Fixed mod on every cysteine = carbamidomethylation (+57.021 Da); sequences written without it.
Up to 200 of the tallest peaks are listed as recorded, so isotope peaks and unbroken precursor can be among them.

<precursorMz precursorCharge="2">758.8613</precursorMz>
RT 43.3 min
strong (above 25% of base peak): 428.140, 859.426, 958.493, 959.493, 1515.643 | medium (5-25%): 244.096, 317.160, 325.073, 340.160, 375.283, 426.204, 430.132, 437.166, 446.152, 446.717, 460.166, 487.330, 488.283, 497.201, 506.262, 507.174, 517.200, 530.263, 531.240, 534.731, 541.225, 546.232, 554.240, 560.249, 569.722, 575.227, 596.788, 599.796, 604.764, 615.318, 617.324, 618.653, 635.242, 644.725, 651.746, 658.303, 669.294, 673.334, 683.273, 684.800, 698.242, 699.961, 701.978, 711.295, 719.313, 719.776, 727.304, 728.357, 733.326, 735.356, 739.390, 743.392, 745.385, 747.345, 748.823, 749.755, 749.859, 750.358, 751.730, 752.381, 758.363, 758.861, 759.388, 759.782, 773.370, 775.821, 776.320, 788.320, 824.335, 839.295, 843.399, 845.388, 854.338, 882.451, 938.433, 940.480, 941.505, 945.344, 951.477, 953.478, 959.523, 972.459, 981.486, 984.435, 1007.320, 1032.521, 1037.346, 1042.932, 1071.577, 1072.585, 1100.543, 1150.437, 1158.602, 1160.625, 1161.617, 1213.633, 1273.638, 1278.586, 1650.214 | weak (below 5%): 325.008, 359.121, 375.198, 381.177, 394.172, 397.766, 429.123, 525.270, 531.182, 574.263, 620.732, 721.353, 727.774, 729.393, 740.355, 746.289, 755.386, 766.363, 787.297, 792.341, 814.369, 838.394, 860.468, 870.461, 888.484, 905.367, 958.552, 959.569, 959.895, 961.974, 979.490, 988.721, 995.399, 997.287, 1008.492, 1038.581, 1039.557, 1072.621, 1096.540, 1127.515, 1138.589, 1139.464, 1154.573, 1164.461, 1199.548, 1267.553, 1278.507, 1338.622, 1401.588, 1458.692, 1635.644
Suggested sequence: NEDSIVNQELAER
P(correct): 99%
Molecular formula: C61H101N19O26 | Calculated monoisotopic mass: 1515.7165 Da | Precursor error: -5.6 ppm | Share of listed intensity explained: 36% | Cleavages seen: 9 of 12 | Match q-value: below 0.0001 | Measured neutral mass: 1515.708 Da | Stretches of unproven order: N1-E2, A11-R13
Labelled peaks:
359.121 b3+
375.198 y3+
428.140 b4-H2O+
429.123 b4-NH3+
446.152 b4+
488.283 y4+
541.225 b5-H2O+
617.324 y5+
658.303 b6+
728.357 y6-NH3+
745.385 y6+
749.859 precursor-H2O++
750.358 precursor-H2O++ M+1
758.861 precursor++
859.426 y7+
940.480 y8-H2O+
958.493 y8+
959.493 y8+ M+1
1071.577 y9+
1072.585 y9+ M+1
1158.602 y10+
1273.638 y11+

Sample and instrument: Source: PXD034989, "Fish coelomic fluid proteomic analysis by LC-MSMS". Proteins were subjected to digestion with trypsin. Data acquired on timsTOF Pro.